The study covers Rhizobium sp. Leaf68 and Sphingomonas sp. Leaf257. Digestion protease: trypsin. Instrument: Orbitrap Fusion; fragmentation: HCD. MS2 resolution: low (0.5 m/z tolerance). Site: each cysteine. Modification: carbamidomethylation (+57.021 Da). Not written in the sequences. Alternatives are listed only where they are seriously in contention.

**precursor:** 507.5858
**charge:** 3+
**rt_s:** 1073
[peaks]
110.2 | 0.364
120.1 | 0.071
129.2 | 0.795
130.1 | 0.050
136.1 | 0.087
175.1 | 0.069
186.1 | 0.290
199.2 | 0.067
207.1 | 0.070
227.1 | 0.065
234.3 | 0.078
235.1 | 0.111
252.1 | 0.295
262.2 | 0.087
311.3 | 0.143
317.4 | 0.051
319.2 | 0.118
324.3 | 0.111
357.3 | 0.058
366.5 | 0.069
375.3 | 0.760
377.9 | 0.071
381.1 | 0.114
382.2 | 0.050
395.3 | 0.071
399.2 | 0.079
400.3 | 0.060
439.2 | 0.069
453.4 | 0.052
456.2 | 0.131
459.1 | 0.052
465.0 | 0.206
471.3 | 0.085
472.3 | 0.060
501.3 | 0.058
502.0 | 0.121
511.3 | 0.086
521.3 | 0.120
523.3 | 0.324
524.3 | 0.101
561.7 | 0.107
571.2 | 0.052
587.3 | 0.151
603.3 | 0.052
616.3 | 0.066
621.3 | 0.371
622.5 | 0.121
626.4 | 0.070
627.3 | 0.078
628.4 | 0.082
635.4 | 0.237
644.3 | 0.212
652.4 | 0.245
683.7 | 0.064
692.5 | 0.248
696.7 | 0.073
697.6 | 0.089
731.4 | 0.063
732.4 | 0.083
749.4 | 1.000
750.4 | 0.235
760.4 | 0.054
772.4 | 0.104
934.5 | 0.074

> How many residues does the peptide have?
Residues: 13.

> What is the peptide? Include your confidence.
HNFGMGKPEGYRK
Reliability: firm, 99%
Other candidates: none

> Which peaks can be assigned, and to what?
523.3	y4
262.2	y4 2+
652.4	y5
749.4	y6
375.3	y6 2+
934.5	y8
561.7	y10 2+
635.4	y11 2+
692.5	y12 2+
252.1	b2
399.2	b3
456.2	b4
587.3	b5
644.3	b6
772.4	b7
129.2	y1-H2O
731.4	y6-H2O
732.4	y6-NH3
235.1	b2-NH3
381.1	b3-H2O
627.3	b6-NH3
502.0	prec-H2O 3+
110.2	H immonium
120.1	F immonium
136.1	Y immonium
524.3	y4 isotope
750.4	y6 isotope

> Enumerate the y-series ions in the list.
y4, y5, y6, y8, y10, y11 and y12.